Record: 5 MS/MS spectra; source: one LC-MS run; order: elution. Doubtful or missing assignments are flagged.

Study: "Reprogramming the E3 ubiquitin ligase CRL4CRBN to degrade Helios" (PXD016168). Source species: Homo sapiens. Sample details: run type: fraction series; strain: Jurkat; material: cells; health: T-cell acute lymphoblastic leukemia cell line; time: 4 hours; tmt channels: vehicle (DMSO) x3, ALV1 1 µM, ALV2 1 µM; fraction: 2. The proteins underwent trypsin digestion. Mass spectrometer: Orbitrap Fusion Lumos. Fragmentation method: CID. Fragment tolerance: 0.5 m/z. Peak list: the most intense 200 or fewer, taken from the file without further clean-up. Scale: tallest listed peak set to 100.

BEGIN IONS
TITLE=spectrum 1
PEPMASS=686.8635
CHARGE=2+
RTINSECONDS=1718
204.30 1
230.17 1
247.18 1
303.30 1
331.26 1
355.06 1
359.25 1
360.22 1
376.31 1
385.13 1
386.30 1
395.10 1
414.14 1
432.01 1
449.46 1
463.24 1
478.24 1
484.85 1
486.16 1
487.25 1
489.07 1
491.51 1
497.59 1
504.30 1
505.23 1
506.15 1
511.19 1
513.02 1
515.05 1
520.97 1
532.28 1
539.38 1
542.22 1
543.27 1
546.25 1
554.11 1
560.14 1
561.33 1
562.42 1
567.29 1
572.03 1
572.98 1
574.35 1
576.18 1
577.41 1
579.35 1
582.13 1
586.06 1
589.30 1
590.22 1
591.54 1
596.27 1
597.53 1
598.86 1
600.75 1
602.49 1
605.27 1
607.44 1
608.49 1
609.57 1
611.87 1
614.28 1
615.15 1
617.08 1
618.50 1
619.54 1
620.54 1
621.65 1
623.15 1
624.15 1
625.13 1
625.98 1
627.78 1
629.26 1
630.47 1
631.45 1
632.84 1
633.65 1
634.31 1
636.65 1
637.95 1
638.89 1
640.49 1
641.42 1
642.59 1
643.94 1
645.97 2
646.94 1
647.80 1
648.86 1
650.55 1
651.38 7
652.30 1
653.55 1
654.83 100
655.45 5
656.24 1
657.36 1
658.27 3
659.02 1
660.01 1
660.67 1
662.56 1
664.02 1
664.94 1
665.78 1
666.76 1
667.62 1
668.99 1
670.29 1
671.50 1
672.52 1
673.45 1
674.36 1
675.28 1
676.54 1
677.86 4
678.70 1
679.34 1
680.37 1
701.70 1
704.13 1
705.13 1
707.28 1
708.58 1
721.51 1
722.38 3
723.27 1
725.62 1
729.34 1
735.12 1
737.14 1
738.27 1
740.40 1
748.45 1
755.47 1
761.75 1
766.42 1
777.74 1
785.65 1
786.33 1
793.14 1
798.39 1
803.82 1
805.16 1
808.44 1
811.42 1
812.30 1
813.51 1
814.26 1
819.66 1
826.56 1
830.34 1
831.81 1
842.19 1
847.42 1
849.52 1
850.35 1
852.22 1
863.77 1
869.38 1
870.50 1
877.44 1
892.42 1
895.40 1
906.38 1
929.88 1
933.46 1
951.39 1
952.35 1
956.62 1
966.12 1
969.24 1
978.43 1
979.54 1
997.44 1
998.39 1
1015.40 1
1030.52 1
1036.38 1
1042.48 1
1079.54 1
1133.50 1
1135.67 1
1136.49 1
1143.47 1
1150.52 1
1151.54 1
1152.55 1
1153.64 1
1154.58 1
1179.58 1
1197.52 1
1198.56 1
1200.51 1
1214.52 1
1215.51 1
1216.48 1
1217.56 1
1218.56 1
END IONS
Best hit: (tmt)-TM(ox)EDFQK(tmt) (85%)
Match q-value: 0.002 | Source protein: Bifunctional glutamate/proline--tRNA ligase (EPRS1, P07814) | Cleavage: one end was not made by the enzyme
Matched peaks:
ion	m/z
y3	651.38
b4	722.38
parent-H2O++	677.86
y3 isotope	652.30
b4 isotope	723.27

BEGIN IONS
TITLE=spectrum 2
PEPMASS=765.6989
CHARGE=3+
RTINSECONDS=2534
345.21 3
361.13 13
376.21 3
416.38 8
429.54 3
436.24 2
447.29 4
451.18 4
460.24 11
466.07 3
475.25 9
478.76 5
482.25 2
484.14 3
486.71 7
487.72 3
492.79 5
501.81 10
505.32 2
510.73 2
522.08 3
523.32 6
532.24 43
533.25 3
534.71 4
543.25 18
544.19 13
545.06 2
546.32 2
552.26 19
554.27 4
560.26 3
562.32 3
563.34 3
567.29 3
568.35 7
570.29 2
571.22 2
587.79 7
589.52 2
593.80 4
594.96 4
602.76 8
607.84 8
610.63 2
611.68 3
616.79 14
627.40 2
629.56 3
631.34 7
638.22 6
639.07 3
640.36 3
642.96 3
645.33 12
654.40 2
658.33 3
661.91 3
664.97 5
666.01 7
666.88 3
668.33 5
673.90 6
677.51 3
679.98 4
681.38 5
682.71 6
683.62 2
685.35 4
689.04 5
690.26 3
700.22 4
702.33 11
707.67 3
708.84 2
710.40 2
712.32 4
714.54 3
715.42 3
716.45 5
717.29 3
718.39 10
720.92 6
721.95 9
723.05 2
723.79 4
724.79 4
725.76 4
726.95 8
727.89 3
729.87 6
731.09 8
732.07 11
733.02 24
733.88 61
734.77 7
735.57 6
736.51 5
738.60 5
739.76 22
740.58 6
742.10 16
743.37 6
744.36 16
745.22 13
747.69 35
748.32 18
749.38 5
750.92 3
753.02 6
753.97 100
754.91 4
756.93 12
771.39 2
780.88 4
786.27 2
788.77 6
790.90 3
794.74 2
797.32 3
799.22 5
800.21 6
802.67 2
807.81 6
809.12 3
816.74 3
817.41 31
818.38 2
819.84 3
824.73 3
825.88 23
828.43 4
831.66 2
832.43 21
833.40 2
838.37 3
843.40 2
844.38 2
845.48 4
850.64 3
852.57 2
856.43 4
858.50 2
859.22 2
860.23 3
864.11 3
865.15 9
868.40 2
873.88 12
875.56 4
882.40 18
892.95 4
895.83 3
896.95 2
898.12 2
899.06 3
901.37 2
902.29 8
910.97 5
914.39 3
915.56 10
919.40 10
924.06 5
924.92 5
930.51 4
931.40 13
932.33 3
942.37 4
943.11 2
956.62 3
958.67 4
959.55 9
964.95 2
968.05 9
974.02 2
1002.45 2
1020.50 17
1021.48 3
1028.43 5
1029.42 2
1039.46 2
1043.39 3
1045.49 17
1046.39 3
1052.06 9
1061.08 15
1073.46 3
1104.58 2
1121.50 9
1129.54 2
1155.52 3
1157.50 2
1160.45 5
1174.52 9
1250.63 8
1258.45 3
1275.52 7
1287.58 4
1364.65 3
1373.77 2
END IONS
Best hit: (tmt)-SVQSSNSTTENNN(deam)GLGNWR (98%)
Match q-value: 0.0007 | Source protein: Trinucleotide repeat-containing gene 6B protein (TNRC6B, Q9UPQ9)
Matched peaks:
ion	m/z
y2	361.13
y3	475.25
y4	532.24
y5	645.33
y6	702.33
y7	817.41
y8	931.40
y9	1045.49
y10	1174.52
y11	1275.52
b4	631.34
b5	718.39
b6	832.43
b7	919.40
b7++	460.24
b8	1020.50
b9	1121.50
b10	1250.63
b11	1364.65
b12++	739.76
b14++	825.88
b15++	882.40
b17++	968.05
b18++	1061.08
b9-H2O++	552.26
b10-H2O++	616.79
b18-H2O++	1052.06
y4 isotope	533.25
y7 isotope	818.38
b6 isotope	833.40
y8 isotope	932.33
b8 isotope	1021.48
y9 isotope	1046.39

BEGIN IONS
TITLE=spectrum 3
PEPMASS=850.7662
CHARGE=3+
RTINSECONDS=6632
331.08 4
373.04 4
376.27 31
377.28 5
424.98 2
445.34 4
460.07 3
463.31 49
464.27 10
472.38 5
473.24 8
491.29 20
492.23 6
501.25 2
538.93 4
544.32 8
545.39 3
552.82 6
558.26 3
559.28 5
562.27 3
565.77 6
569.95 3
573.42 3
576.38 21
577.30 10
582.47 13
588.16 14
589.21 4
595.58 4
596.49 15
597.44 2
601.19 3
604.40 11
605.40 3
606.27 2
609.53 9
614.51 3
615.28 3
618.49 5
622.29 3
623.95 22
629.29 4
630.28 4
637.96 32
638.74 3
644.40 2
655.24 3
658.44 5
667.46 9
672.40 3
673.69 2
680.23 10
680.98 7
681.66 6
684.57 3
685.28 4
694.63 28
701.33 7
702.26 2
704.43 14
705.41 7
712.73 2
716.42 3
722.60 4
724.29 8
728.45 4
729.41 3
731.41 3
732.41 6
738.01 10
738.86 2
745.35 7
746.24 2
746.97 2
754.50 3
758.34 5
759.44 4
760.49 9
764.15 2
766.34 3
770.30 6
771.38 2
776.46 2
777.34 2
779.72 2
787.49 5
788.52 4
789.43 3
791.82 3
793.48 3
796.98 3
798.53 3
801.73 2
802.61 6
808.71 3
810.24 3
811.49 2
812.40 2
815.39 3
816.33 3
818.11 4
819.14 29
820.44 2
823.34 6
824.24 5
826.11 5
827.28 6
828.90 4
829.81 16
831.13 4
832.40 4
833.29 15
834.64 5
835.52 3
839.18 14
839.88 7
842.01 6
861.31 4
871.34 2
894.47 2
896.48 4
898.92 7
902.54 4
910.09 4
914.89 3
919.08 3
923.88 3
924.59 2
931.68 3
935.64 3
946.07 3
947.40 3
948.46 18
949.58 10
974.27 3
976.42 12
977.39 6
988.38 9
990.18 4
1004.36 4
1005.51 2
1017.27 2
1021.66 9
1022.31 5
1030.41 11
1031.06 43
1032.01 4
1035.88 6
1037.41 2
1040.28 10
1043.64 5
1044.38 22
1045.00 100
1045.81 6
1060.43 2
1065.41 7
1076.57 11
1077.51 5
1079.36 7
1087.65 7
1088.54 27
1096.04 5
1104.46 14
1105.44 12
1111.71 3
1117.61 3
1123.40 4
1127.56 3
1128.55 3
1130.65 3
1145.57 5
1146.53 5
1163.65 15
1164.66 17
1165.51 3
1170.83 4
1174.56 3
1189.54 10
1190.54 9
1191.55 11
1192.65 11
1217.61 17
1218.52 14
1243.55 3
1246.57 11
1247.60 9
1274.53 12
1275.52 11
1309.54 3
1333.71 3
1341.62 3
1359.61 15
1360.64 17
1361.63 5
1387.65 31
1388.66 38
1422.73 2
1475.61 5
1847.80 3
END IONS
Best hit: unknown

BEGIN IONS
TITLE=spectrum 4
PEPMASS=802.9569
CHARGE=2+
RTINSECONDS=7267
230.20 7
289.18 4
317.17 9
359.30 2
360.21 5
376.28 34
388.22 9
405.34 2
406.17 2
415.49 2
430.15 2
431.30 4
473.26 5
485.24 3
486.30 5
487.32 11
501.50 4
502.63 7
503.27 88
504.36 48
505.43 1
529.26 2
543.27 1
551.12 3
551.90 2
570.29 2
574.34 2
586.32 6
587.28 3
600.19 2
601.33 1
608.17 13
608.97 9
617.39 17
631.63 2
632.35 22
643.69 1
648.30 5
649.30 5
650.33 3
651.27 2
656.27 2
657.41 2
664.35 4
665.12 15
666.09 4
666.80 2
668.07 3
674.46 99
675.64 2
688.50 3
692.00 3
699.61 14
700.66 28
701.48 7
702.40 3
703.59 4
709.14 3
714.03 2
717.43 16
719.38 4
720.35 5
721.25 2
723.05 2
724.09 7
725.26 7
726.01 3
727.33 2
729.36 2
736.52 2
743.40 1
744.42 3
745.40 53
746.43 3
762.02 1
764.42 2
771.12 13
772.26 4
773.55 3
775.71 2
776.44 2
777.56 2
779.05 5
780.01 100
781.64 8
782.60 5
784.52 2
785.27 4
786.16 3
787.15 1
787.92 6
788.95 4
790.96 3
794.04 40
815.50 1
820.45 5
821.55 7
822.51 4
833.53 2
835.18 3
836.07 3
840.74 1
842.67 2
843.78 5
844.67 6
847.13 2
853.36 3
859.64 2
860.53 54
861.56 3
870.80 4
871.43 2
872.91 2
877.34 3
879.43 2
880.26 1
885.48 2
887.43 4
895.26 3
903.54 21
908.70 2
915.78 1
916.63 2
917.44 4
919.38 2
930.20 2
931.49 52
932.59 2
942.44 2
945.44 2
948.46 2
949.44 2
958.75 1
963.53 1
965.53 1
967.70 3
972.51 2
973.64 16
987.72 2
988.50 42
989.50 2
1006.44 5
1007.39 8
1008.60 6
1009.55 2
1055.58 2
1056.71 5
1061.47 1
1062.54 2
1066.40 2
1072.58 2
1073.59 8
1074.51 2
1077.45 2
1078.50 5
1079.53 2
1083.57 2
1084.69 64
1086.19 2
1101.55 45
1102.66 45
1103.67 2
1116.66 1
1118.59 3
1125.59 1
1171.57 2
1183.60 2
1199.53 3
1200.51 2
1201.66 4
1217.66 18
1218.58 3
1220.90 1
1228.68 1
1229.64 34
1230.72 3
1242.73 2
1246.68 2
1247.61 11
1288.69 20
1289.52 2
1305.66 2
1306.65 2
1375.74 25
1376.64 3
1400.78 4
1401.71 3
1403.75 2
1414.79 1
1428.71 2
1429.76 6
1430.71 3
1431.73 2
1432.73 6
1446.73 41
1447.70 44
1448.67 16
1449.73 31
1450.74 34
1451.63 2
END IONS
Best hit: (tmt)-SADT(fo)LWGIQK(tmt) (90%)
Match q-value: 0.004 | Source protein: L-lactate dehydrogenase A chain (LDHA, P00338)
Matched peaks:
ion	m/z
y1	376.28
y2	504.36
y3	617.39
y4	674.46
y5	860.53
y6	973.64
y7	1102.66
y8	1217.66
y9	1288.69
b1	317.17
b2	388.22
b3	503.27
b4	632.35
b5	745.40
b6	931.49
b7	988.50
b8	1101.55
b9	1229.64
b3-H2O	485.24
a1	289.18
a2	360.21
a5	717.43
a6	903.54
a8	1073.59
y2-NH3 or y6++	487.32
parent-H2O++	794.04
y2 isotope	505.43
y4 isotope	675.64
b5 isotope	746.43
y5 isotope	861.56
b6 isotope	932.59
b7 isotope	989.50
y7 isotope	1103.67
y8 isotope	1218.58
b9 isotope	1230.72
y9 isotope	1289.52

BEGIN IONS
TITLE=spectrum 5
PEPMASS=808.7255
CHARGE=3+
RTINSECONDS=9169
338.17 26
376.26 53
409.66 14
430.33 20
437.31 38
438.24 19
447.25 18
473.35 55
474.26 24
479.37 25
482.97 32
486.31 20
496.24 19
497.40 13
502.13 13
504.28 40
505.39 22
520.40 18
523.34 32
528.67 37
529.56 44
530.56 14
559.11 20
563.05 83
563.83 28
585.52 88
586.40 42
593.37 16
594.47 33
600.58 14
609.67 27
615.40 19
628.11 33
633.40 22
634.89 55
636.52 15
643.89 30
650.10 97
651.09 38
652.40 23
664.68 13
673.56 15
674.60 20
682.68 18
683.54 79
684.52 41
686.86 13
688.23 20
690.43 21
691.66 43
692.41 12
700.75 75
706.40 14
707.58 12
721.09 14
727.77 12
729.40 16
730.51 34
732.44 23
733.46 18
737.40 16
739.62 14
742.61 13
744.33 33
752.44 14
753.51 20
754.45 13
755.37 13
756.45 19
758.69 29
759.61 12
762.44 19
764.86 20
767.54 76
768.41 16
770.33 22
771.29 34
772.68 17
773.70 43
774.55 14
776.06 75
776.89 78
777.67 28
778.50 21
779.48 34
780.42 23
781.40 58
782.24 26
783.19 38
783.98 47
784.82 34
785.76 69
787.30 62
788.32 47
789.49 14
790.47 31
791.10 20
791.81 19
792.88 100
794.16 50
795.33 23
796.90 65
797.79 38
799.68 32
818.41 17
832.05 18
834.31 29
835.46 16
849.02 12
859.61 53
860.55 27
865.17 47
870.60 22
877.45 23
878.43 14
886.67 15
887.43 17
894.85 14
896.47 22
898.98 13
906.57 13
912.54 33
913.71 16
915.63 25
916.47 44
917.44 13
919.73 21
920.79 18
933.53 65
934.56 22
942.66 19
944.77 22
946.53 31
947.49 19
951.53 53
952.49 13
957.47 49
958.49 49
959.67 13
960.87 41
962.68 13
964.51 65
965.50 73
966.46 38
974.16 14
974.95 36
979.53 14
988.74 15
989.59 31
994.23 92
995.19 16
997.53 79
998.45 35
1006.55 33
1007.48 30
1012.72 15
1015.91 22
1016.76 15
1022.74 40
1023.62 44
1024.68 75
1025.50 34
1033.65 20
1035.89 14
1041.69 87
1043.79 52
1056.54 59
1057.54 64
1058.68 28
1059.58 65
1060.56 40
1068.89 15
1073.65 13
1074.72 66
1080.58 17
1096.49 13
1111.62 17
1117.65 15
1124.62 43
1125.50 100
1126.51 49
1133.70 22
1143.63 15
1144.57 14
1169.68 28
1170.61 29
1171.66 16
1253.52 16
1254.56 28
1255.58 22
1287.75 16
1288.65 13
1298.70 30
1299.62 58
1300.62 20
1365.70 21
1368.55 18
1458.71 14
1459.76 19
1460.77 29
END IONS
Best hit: (tmt)-YAWSGYVIEC(cam)PNC(cam)GVVYR picked at isotope +2 (80%)
Matched peaks:
ion	m/z
y2	338.17
y3	437.31
y5	593.37
y6	753.51
y8	964.51
y9++	563.05
y10	1253.52
b4	737.40
b6	957.47
b7	1056.54
b8	1169.68
b9	1298.70
b9++	650.10
b10	1458.71
b13++	915.63
b17++ or y9	1124.62
y6 isotope	754.45